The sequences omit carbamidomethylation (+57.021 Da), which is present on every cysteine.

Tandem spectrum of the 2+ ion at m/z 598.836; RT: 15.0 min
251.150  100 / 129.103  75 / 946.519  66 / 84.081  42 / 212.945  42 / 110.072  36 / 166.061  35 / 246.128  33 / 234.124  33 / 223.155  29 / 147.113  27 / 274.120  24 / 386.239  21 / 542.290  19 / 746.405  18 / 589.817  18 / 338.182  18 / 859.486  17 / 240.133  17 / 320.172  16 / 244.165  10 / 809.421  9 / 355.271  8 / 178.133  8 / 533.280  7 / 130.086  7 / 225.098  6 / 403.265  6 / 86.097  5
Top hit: LHSIVEDQKK (99%)
Chemical formula: C52H89N15O17; Calculated monoisotopic mass: 1195.6561 Da; Share of listed intensity explained: 69%; Backbone bonds with an ion: 6 of 9; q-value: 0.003; Protein match: Uncharacterized protein (DPMN_134783, A0A9D4JF71); Residues: 142-151; Taxon: Dreissena polymorpha; Measured neutral mass: 1195.657 Da; Order not fixed by the main ion series: V5-D7, Q8-K9
Ions assigned: b2 251.150, y1-H2O 129.103, y8 946.519, imm. K-NH3 84.081, imm. H 110.072, a2 223.155, y1 147.113, y3-NH3 386.239, y9²⁺ 542.290, y6 746.405, b3 338.182, y7 859.486, b3-H2O 320.172, y9-H2O²⁺ 533.280, y1-NH3 130.086, internal HS 225.098, y3 403.265, imm. L/I 86.097

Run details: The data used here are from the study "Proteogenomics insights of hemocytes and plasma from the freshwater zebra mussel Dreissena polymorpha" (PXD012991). The sample analysed here came from Dreissena polymorpha. The peptides result from digestion with trypsin. Instrument used: Q Exactive.